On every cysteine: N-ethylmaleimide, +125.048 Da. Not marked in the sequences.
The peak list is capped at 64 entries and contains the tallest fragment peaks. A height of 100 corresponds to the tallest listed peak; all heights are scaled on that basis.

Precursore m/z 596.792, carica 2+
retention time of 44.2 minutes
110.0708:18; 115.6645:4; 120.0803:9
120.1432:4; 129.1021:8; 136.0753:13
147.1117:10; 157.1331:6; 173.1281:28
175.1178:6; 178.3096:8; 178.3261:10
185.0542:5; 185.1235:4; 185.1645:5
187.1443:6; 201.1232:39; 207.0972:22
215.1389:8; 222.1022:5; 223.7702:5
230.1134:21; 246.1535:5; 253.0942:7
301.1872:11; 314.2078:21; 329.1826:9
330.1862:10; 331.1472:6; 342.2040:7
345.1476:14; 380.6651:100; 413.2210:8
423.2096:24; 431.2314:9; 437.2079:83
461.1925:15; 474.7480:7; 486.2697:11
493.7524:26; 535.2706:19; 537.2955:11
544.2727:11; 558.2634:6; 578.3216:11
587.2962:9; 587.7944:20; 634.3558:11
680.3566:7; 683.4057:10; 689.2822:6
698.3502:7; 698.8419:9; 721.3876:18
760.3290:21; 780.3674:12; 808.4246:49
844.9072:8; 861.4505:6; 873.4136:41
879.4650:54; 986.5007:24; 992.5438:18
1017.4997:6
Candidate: HDAHPMAILTS, 0.99
Modifications: none | Elemental formula: C51H81N15O16S | Share of listed intensity explained: 44% | Precursor neutral mass: 1191.569 Da | Order not shown by the fragments: H1-D2, A3-H4, P5-M6
Ion assignments: H immonium at 110.0708, internal LT-28 at 187.1443, y2 at 207.0972, internal LT at 215.1389, b2 at 253.0942, b6(2+) at 345.1476, b7(2+) at 380.6651, internal PMAI at 413.2210, b8(2+) at 437.2079, b4 at 461.1925, b9(2+) at 493.7524, b10-18(2+) at 535.2706, b10(2+) at 544.2727, precursor-18(2+) at 587.7944, b6 at 689.2822, b7 at 760.3290, b8 at 873.4136, b9 at 986.5007

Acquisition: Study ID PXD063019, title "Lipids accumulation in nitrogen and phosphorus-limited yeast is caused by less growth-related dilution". The study's record names Yarrowia lipolytica and Rhodotorula toruloides. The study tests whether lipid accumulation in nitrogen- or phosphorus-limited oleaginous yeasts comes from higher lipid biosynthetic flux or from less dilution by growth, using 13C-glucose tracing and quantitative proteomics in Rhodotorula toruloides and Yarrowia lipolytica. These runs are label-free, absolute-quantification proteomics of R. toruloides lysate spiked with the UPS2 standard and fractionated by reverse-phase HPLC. The sample: strain: IFO0880; material: cells; method: label-free data-dependent acquisition, Orbitrap Fusion Lumos. The digest was prepared with trypsin. Precursor fragmentation: HCD.